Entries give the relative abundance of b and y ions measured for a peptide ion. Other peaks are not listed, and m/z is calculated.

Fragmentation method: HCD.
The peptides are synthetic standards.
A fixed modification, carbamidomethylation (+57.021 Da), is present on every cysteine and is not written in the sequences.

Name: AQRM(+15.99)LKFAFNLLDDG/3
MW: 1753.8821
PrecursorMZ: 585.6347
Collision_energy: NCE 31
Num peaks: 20
191.066 77 y2
200.103 6 b2
306.093 29 y3
356.204 5 b3
372.713 3 b6^2
419.177 6 y4
446.247 12 b7^2
481.766 16 b8^2
532.261 3 y5
555.300 38 b9^2
612.321 100 b10^2
616.324 36 b5
668.863 91 b11^2
725.405 13 b12^2
744.419 15 b6
782.919 36 b13^2
840.432 4 b14^2
891.487 9 b7
962.524 8 b8
1109.592 3 b9

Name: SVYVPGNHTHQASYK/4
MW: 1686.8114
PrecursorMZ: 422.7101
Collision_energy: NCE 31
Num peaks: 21
147.113 18 y1
187.108 25 b2
310.176 13 y2
324.495 1 y8^3
350.171 3 b3
367.185 4 y6^2
397.208 11 y3
413.867 50 y11^3
417.709 3 y7^2
468.245 12 y4
478.235 1 b9^2
486.238 6 y8^2
543.260 6 y9^2
571.771 21 y10^2
596.304 9 y5
620.297 100 y11^2
669.831 2 y12^2
733.363 11 y6
834.410 10 y7
971.469 4 y8
1142.534 2 y10

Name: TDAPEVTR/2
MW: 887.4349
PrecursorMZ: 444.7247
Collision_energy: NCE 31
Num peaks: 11
175.119 14 y1
217.082 75 b2
276.167 5 y2
288.119 13 b3
301.169 69 y5^2
336.687 12 y6^2
375.235 13 y3
504.278 25 y4
601.330 100 y5
672.367 43 y6
787.394 11 y7

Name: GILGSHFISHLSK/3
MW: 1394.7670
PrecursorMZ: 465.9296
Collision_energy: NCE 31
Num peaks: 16
147.113 13 y1
171.113 31 b2
234.145 39 y2
284.197 2 b3
347.229 14 y3
484.288 5 y4
484.769 33 y8^2
528.285 12 y9^2
556.796 50 y10^2
571.320 22 y5
613.338 100 y11^2
684.404 23 y6
712.378 1 b7
831.472 32 y7
968.531 3 y8
1112.585 2 y10

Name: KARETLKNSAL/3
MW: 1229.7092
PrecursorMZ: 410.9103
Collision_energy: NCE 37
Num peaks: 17
132.102 100 y1
203.139 17 y2
243.145 7 b4^2
293.669 3 b5^2
350.211 13 b6^2
356.240 5 b3
414.259 16 b7^2
471.280 17 b8^2
485.283 7 b4
514.796 11 b9^2
532.309 6 y5
550.315 4 b10^2
551.814 8 y10^2
586.331 11 b5
699.415 91 b6
827.510 16 b7
941.553 3 b8

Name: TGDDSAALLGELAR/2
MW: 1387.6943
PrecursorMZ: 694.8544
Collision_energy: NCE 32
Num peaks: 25
159.076 20 b2
175.119 13 y1
246.156 8 y2
274.103 30 b3
359.240 16 y3
386.240 1 y7^2
389.130 28 b4
457.277 1 y9^2
476.162 8 b5
488.283 9 y4
545.304 100 y5
547.199 7 b6
618.237 10 b7
658.388 80 y6
731.321 6 b8
771.472 63 y7
842.509 75 y8
844.405 1 b9
901.426 1 b10
913.547 38 y9
1000.579 24 y10
1030.469 1 b11
1115.605 13 y11
1230.632 7 y12
1287.654 2 y13

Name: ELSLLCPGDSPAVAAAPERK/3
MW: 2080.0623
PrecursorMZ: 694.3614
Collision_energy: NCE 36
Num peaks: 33
147.113 5 y1
243.134 37 b2
265.158 6 y4^2
300.677 3 y5^2
303.214 15 y2
330.166 33 b3
336.195 1 y6^2
371.714 3 y7^2
421.248 2 y8^2
432.257 3 y3
443.250 15 b4
505.293 12 y10^2
529.309 66 y4
548.809 9 y11^2
556.334 5 b5
600.346 43 y5
634.833 5 y13^2
671.383 64 y6
683.360 86 y14^2
716.365 3 b6
742.421 100 y7
763.375 21 y15^2
841.489 33 y8
912.526 19 y9
919.975 1 y18^2
1009.579 79 y10
1072.498 2 b10
1096.611 32 y11
1211.638 9 y12
1240.588 1 b12
1268.659 16 y13
1365.712 31 y14
1525.743 2 y15

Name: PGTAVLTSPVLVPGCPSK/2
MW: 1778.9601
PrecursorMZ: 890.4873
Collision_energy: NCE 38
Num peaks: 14
147.113 17 y1
155.081 35 b2
234.145 6 y2
256.129 27 b3
327.166 48 b4
331.198 39 y3
426.235 24 b5
491.228 4 y4
539.319 7 b6
548.250 6 y5
645.302 100 y6
744.371 7 y7
813.450 4 y16^2
1053.576 7 y10

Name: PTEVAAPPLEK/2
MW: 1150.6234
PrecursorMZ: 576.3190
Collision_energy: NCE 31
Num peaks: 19
147.113 25 y1
199.108 39 b2
276.155 8 y2
327.695 2 y6^2
328.150 42 b3
389.239 2 y3
412.747 3 y8^2
427.219 24 b4
486.292 7 y4
498.256 13 b5
527.793 4 y10^2
569.293 13 b6
583.345 100 y5
654.382 32 y6
666.346 6 b7
725.419 51 y7
824.488 28 y8
953.530 31 y9
1054.578 19 y10

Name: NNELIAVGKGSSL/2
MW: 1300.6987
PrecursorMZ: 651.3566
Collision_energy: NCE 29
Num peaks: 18
132.102 8 y1
219.134 8 y2
229.093 62 b2
358.136 93 b3
470.267 3 b9^2
471.220 53 b4
491.282 12 y5
548.304 82 y6
584.304 11 b5
585.809 5 b12^2
647.372 39 y7
655.341 7 b6
718.409 100 y8
754.409 5 b7
831.493 63 y9
1073.620 12 y11
1083.579 3 b11
1170.611 3 b12

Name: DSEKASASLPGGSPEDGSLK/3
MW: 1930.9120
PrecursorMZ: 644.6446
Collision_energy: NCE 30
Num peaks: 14
147.113 5 y1
373.190 7 y7^2
404.250 7 y4
519.277 3 y5
522.254 100 y11^2
531.241 4 b5
618.273 3 b6
689.310 5 b7
745.373 24 y7
776.342 13 b8
832.405 4 y8
889.426 26 y9
946.448 24 y10
1043.500 28 y11

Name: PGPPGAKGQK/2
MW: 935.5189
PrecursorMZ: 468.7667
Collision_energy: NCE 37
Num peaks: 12
147.113 35 y1
155.081 75 b2
252.134 7 b3
332.193 15 y3
343.203 46 y7^2
391.730 59 y8^2
420.240 10 y9^2
460.288 6 y4
588.346 26 y6
685.399 100 y7
782.452 20 y8
839.473 36 y9